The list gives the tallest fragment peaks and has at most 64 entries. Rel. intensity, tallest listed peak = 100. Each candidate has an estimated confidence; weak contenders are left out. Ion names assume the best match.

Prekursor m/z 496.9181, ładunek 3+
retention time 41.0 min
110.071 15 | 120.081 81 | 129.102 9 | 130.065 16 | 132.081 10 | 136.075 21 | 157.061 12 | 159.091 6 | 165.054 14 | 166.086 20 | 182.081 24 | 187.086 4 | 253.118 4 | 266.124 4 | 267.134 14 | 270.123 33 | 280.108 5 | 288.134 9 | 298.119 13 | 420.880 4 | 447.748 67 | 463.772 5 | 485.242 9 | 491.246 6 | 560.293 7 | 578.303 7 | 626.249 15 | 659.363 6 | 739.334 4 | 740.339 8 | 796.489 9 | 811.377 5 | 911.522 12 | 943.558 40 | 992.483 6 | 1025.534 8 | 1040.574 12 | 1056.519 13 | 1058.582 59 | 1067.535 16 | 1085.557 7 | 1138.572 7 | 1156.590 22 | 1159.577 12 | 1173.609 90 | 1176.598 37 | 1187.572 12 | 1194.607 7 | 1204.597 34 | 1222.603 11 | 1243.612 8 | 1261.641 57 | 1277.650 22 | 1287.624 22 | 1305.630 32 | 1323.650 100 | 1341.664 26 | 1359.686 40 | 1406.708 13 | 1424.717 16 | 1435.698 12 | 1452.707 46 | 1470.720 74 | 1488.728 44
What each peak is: {"166.086": "y1", "267.134": "y2", "560.293": "y4", "659.363": "y5", "943.558": "y7", "1058.582": "y8", "1173.609": "y9", "1359.686": "y10", "1085.557": "b8", "1222.603": "b9", "1323.650": "b10", "463.772": "y7-NH3++", "1040.574": "y8-H2O", "1156.590": "y9-NH3", "578.303": "y9-H2O++", "298.119": "b2-H2O", "1067.535": "b8-H2O", "1204.597": "b9-H2O", "1305.630": "b10-H2O", "288.134": "a2", "1194.607": "a9", "1488.728": "precursor", "110.071": "imm. H", "120.081": "imm. F", "159.091": "imm. W"}
Top candidate: EWDDRKVRHTF
Reliability: 99%
Modified residues: none; Precursor error: +3.7 ppm; Cleavages seen: 9 of 10; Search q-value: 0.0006; Species: Homo sapiens; Precursor neutral mass: 1487.732 Da; Order not fixed by the main ion series: R5-K6

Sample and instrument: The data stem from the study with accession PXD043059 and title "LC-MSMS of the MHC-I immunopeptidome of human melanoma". Organism(s): Homo sapiens. Sample conditions: extract: MHC class I immunoprecipitated peptides. The analysis was done without digesting the sample with a protease. The data come from orbitrap.